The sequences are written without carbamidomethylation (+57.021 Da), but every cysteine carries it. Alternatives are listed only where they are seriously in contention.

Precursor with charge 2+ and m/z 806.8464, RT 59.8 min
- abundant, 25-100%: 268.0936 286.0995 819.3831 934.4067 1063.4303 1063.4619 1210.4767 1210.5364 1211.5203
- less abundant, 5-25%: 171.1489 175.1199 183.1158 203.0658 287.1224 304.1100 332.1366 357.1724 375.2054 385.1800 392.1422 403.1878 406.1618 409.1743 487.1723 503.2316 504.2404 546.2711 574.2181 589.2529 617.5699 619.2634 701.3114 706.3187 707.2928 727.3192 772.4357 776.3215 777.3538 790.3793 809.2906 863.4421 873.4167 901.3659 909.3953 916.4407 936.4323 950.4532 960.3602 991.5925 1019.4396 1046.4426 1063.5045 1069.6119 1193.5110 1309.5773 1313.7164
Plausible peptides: {"DSTVFEDLSDEAER": 0.99}
Molecular formula: C66H101N17O30
Monoisotopic mass: 1611.6900 Da
Intensity explained: 51%
Bonds covered: 10 of 13
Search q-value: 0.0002
Explained peaks: y1 (175.12), b2 (203.07), b3-18 (286.10), b3 (304.11), y3 (375.21), internal FED (392.14), b4 (403.19), y4 (504.24), y5 (619.26), b7-18 (776.32), y7 (819.38), y8 (934.41), y9-17 (1046.44), y9 (1063.46), y10-17 (1193.51), y10 (1210.54), y11 (1309.58)

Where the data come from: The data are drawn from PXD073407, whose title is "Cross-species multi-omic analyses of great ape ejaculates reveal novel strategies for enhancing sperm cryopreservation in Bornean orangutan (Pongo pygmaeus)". The study's record names Pan troglodytes and Pongo pygmaeus. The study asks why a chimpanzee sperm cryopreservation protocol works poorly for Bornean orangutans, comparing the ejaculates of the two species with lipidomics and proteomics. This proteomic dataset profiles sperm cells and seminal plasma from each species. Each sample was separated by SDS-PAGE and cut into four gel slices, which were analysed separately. Conditions of this sample: material: sperm cells. Peptides were produced with trypsin as the protease. Acquired on Orbitrap Fusion.